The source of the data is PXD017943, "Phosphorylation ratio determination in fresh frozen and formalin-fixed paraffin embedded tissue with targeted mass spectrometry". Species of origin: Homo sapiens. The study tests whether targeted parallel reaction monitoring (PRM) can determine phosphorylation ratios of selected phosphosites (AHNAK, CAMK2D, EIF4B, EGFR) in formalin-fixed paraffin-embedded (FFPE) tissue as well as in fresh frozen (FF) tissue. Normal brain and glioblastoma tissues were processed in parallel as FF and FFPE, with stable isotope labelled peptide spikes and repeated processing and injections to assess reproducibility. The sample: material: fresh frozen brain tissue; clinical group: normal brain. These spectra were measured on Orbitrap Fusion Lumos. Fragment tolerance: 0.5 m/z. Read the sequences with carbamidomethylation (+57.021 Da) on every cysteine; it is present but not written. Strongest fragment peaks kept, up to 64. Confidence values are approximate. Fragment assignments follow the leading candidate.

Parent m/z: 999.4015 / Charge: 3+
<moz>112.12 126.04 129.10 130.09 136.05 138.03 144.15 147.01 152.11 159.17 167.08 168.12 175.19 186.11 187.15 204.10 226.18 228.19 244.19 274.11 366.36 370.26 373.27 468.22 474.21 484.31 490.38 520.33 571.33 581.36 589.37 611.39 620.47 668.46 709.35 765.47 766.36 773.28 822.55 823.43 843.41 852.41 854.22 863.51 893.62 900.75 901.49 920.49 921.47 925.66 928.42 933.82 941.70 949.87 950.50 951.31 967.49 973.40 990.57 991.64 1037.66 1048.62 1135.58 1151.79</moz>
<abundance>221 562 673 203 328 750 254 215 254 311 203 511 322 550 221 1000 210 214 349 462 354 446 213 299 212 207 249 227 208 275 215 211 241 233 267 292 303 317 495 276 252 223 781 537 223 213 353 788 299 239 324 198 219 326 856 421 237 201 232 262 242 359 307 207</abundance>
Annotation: -
Matches: no peptide assigned